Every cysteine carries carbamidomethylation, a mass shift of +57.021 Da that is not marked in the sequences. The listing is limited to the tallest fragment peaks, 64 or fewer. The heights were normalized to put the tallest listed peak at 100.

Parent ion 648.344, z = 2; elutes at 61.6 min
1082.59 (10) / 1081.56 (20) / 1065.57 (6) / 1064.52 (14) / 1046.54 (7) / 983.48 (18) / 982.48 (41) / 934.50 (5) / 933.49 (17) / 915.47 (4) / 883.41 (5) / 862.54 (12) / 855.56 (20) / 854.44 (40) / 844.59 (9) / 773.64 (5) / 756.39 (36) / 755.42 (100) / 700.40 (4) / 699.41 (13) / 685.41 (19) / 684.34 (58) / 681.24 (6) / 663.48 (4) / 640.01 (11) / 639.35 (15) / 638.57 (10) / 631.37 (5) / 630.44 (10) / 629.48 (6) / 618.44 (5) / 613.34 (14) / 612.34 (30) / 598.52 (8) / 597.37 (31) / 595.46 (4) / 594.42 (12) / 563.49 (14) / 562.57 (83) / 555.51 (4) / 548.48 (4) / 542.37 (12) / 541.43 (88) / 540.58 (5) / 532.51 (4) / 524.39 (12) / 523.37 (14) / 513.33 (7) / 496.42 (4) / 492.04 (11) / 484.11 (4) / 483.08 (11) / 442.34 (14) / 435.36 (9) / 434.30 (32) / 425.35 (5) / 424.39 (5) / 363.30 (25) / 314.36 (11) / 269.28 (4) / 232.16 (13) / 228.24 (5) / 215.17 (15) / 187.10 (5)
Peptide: TLVQVASYAMGR
Est. probability: 99%
PTMs: none
Share of listed intensity explained: 77%
Protein match: Cholesterol side-chain cleavage enzyme, mitochondrial (Cyp11a1, P14137)
Protein positions: 410-421
Organism: Rattus norvegicus
Observed mass: 1294.673 Da
Stretches of unproven order: T1-L2, G11-R12
Fragment annotation: 232.16 = y2; 363.30 = y3; 434.30 = y4; 597.37 = y5; 684.34 = y6; 755.42 = y7; 854.44 = y8; 982.48 = y9; 492.04 = y9++; 1081.56 = y10; 215.17 = b2; 314.36 = b3; 442.34 = b4; 612.34 = b6; 699.41 = b7; 862.54 = b8; 933.49 = b9; 1064.52 = b10; 424.39 = b4-H2O; 425.35 = b4-NH3; 523.37 = b5-H2O; 594.42 = b6-H2O; 915.47 = b9-H2O; 1046.54 = b10-H2O; 187.10 = a2; 513.33 = a5; 541.43 = b5 or y10++; 639.35 = precursor-H2O++; 435.36 = y4 iso1; 598.52 = y5 iso1; 613.34 = b6 iso1; 685.41 = y6 iso1; 700.40 = b7 iso1; 756.39 = y7 iso1; 855.56 = y8 iso1; 934.50 = b9 iso1; 983.48 = y9 iso1; 1065.57 = b10 iso1; 1082.59 = y10 iso1

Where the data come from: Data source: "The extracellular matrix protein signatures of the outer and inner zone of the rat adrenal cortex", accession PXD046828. The sample is from Rattus norvegicus. Conditions of this sample: strain: Sprague-Dawley; extract: decellularized extracellular matrix; sex: female. The enzyme used for digestion was trypsin. The instrument was LTQ Orbitrap Velos, and the fragmentation method was CID. Fragment tolerance: 0.5 m/z.